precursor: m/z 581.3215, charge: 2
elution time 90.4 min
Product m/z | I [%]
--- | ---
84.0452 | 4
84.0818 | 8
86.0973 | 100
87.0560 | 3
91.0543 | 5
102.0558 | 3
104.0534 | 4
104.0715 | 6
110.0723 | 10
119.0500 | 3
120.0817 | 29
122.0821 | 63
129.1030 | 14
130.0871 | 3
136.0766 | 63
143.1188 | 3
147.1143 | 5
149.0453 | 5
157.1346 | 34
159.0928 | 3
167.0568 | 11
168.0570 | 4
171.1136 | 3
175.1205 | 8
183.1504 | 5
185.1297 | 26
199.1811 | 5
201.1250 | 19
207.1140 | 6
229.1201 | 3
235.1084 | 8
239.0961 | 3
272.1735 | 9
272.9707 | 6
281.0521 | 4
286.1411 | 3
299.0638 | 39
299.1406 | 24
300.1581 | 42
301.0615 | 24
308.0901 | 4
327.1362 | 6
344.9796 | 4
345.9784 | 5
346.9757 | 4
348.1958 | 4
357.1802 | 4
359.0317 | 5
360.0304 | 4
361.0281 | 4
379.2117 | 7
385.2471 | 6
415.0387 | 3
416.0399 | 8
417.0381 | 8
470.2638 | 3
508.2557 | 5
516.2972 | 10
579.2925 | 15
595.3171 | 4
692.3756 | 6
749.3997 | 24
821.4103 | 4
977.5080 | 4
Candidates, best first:
1. IADIGLAEFGR, probability 0.99
PTMs: none; Molecular formula: C52H84N14O16; Precursor mass error: +8.1 ppm; Share of listed intensity explained: 41%; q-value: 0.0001; Source protein: Adenosylhomocysteinase (IscW_ISCW015944, B7P4Y1); Position in protein: 10-20; Taxon: Ixodes scapularis; Observed mass: 1160.628 Da; Order not fixed by the main ion series: I1-A2, F9-G10
Marked peaks:
84.0452,immonium E-H2O
86.0973,immonium L/I
102.0558,immonium E
120.0817,immonium F
157.1346,a2
175.1205,y1
185.1297,b2
286.1411,DIG internal
300.1581,b3
357.1802,ADIG internal
379.2117,y3
470.2638,b5
508.2557,y4
579.2925,y5
692.3756,y6
749.3997,y7
977.5080,y9

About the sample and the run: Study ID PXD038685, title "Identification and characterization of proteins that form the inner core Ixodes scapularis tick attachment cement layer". Organisms in this study: Ixodes scapularis and Oryctolagus cuniculus. Conditions of this sample: extract: urea protein extract, trypsin digest. Proteins were subjected to digestion with trypsin. Source instrument: Q Exactive HF.